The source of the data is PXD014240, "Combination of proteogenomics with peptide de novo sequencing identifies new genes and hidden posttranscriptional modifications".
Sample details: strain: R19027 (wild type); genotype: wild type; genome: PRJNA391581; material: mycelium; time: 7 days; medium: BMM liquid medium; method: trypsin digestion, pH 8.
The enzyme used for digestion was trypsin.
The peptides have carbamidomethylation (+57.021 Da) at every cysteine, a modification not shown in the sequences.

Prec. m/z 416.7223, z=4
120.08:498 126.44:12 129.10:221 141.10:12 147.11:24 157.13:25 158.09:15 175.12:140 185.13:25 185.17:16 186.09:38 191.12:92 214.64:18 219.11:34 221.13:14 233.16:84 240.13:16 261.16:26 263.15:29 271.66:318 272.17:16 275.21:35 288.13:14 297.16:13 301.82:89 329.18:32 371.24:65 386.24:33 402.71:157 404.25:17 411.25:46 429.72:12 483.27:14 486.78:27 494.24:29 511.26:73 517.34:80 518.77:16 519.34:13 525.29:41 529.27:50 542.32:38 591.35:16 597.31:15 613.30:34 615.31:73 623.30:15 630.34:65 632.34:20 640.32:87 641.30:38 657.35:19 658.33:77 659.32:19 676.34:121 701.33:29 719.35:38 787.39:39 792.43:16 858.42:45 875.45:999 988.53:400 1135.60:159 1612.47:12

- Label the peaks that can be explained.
  120.08  imm F
157.13  internal IA-CO
158.09  y1-NH3
175.12  y1
185.13  internal IA
186.09  internal GQ
191.12  internal AF-CO
214.64  y3²⁺
219.11  internal AF
233.16  internal FI-CO
261.16  internal FI
263.15  y4-NH3²⁺
271.66  y4²⁺
329.18  y5²⁺
402.71  y6²⁺
411.25  y3-NH3
429.72  y7-NH3²⁺
511.26  b6-H2O
525.29  y4-NH3
529.27  b6
542.32  y4
640.32  y5-NH3
657.35  y5
658.33  b7-H2O
659.32  b7-NH3
676.34  b7
787.39  y6-NH3
858.42  y7-NH3
875.45  y7
988.53  y8
1135.60  y9

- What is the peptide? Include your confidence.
  GKGQGTFIAFDNPRR (98%)

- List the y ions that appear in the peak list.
  y1, y3, y4, y5, y6, y7, y8 and y9.